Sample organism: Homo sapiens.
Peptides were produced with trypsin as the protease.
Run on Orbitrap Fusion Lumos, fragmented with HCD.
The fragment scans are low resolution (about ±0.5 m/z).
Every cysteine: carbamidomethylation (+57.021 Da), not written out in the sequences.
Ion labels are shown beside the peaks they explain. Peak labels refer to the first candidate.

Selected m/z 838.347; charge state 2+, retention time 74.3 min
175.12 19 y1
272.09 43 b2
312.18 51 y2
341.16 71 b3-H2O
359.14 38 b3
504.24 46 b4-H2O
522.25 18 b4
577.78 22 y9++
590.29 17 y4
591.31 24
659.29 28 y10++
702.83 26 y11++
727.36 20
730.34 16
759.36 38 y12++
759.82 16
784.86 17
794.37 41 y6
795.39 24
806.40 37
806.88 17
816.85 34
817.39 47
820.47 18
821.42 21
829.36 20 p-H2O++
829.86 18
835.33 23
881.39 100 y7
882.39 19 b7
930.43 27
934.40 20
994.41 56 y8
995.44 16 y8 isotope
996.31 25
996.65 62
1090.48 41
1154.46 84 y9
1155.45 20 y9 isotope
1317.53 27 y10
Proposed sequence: [Carbamyl]-DLSYCLSGM[Oxidation]YDHR
ID confidence: 85%
Could also be: none of these (prob. 15%)
Formula: C69H102N20O25S2
Monoisotopic mass: 1674.6766 Da
Explained intensity: 61%
Precursor neutral mass: 1674.679 Da